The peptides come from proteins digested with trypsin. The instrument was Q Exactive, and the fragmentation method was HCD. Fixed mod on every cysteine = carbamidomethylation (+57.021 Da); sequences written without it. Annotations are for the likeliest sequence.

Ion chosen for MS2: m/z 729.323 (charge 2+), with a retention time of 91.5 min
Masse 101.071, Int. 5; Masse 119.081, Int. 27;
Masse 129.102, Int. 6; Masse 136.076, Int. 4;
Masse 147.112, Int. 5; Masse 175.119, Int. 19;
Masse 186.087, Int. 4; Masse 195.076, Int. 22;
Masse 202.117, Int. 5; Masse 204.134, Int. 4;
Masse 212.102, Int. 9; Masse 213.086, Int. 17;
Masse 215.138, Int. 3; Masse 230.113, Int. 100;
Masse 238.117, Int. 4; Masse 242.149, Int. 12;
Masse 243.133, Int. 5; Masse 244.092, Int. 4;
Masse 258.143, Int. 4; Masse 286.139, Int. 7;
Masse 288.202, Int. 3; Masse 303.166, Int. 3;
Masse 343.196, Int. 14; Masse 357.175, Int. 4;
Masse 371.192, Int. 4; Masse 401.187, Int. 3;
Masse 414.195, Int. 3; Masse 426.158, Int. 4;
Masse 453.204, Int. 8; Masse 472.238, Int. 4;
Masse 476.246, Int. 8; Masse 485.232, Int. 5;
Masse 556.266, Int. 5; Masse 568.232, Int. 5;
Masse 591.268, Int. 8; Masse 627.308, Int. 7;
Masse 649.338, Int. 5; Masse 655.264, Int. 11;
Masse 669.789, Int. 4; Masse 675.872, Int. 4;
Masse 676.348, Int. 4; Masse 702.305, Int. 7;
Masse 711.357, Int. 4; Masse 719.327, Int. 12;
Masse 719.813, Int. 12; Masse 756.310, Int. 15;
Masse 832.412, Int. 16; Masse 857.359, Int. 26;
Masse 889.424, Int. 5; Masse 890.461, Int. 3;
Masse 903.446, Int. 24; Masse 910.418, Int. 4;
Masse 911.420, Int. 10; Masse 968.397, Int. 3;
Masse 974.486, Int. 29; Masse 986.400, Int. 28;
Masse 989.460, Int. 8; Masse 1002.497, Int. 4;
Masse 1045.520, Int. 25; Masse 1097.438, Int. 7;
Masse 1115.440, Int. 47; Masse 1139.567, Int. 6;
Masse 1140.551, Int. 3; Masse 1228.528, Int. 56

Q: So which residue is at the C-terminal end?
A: That is arginine (R).

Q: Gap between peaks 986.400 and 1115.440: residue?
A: Delta = 129.040; match: glutamate (E) (residue mass 129.043).

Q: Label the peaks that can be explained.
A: 175.119 y1 +R; 453.204 y3 +YD; 568.232 y4 +D; 655.264 y5 +S; 756.310 y6 +T; 857.359 y7 +T; 986.400 y8 +E; 1115.440 y9 +E; 1228.528 y10 +I; 230.113 b2 +TQ; 343.196 b3 +I; 472.238 b4 +E; 968.397 y8-H2O; 1097.438 y9-H2O; 669.789 y11-H2O++; 212.102 b2-H2O; 213.086 b2-NH3; 202.117 a2; 215.138 internal-IE-CO; 242.149 internal-QI; 243.133 internal-IE; 371.192 internal-QIE; 101.071 Imm-Q; 136.076 Imm-Y

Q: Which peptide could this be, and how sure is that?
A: TQIEETTSDYDR
Match probability: 0.99